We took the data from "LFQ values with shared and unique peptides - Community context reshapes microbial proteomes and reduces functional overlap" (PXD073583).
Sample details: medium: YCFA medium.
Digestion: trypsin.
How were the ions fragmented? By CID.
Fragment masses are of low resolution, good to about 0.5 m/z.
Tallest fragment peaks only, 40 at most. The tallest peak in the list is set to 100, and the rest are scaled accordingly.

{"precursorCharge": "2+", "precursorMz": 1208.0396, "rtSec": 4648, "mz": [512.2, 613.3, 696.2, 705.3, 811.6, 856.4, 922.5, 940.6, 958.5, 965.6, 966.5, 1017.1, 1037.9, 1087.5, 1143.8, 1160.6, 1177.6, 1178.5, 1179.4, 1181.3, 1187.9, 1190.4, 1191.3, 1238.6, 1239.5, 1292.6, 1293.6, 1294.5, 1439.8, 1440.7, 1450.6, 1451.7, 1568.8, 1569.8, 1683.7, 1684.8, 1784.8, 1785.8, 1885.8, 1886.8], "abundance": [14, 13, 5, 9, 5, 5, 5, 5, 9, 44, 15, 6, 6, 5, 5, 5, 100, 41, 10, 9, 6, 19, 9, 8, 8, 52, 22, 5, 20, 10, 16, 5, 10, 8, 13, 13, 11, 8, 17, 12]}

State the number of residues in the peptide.
21 residues in total.

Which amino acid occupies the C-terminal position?
That is lysine (K).

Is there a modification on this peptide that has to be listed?
Negative.

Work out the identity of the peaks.
512.2 → b5-H2O
613.3 → b6-H2O
705.3 → y6
958.5 → b9-H2O
965.6 → y8
966.5 → y8 13C
1017.1 → y17++
1143.8 → y20++
1160.6 → y10-NH3
1177.6 → y10
1178.5 → y10 13C
1238.6 → b11
1292.6 → y11
1293.6 → y11 13C
1439.8 → y12
1440.7 → y12 13C
1450.6 → b13
1451.7 → b13 13C
1568.8 → y13
1569.8 → y13 13C
1683.7 → y14
1684.8 → y14 13C
1784.8 → y15
1785.8 → y15 13C
1885.8 → y16
1886.8 → y16 13C

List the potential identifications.
EPGVFTTDEFDPDPYMEALNK (99%)

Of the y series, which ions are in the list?
y6, y8, y10, y11, y12, y13, y14, y15, y16, y17 and y20.

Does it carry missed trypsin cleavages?
No missed cleavages.

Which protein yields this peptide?
Saccharopine dehydrogenase (NAD+, L-lysine forming) (SAMN02745229_00758, A0A1M5UVC7, Butyrivibrio fibrisolvens), residues 384 to 404.

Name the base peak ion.
m/z 1177.6 is due to y10, that is, the last 10 residues (PDPYMEALNK), charge 1+.